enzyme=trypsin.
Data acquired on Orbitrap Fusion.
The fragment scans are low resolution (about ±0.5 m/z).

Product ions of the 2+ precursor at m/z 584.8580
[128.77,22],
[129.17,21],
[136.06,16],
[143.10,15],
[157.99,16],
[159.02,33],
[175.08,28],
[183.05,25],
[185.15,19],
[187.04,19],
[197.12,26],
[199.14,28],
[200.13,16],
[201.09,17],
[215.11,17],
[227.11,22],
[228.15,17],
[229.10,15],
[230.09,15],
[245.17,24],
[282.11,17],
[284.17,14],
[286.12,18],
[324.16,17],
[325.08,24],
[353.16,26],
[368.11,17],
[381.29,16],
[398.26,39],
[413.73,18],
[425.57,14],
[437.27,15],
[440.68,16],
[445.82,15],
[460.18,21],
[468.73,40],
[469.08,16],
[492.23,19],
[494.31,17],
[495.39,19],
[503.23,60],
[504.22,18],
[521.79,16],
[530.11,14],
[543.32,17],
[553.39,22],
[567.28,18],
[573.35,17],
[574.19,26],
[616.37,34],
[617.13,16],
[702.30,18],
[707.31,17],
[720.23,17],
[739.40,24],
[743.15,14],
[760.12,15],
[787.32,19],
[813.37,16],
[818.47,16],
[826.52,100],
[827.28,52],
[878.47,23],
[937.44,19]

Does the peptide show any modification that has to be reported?
No modifications to list.

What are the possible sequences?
{"ITQPIIGLWK": 0.99}

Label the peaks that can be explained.
y4 = 503.23, y5 = 616.37, y7 = 826.52, b2 = 215.11, b5 = 553.39, y1-H2O = 129.17, b2-H2O = 197.12, b3-H2O = 325.08, b8-H2O = 818.47, a2 = 187.04, immonium W = 159.02, y4 isotope = 504.22